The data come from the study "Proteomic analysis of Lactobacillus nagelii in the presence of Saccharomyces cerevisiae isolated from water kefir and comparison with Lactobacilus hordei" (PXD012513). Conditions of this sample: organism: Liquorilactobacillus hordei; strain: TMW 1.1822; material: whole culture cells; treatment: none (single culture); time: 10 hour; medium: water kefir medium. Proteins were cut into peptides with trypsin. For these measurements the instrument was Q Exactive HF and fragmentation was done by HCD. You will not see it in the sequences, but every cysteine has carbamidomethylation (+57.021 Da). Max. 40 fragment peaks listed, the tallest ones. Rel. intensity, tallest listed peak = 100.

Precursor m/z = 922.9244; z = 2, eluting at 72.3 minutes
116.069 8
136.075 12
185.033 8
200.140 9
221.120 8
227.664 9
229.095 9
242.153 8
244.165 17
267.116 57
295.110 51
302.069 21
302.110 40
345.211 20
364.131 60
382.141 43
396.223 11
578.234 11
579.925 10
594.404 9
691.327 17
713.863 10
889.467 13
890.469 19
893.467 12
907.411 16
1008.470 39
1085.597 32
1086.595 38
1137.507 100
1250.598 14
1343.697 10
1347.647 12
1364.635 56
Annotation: 1137.507 -> y11, 364.131 -> b3-H2O, 267.116 -> a2, 1364.635 -> y13, 295.110 -> b2, 382.141 -> b3, 1008.470 -> y10, 345.211 -> y3, 244.165 -> y2, 907.411 -> y9, 1250.598 -> y12, 136.075 -> imm(Y), 578.234 -> b5-NH3
Match: MYSVNIETTDASGMTPK
How sure: 99%
Modifications: none; Theoretical neutral mass: 1843.8332 Da; Precursor error: +0.6 ppm; Measured neutral mass: 1843.834 Da; Residues the ladder does not order: M1-Y2, T9-M14, P16-K17